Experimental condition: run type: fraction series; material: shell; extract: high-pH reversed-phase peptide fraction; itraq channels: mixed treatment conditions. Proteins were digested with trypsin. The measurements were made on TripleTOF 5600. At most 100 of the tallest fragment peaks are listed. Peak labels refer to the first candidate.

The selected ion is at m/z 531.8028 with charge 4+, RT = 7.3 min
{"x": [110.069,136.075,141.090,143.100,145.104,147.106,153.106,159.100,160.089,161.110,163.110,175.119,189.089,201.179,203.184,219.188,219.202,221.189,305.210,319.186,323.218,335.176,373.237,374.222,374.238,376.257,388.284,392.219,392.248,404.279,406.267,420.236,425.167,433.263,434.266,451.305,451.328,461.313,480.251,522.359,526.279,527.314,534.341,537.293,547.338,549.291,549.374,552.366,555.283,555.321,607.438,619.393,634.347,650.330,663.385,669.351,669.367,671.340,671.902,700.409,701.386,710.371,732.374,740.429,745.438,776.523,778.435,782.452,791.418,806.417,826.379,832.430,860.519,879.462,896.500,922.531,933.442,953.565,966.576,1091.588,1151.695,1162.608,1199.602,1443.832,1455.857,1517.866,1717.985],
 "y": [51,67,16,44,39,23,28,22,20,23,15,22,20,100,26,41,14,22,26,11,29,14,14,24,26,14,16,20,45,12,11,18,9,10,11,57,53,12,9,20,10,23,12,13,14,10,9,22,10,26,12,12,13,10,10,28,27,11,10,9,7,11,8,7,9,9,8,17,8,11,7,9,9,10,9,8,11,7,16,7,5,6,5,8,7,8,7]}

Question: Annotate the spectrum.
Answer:
y2 +TK(itraq8): 552.37
y6++: 671.90
y7 +L: 1455.86
b1 +(itraq8)-S: 392.25
b3 +YN: 669.35
b7: 1443.83
y3-H2O: 663.39
y4-H2O: 778.44
b2-H2O: 537.29
b5-NH3: 879.46
prec-H2O++++: 527.31
imm. Y: 136.08

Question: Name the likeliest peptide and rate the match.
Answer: (itraq8)-SYNLNK(itraq8)DETK(itraq8)
Certainty: 99%
Also possible: none

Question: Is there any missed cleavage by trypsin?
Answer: The number of missed sites is 1: after K6.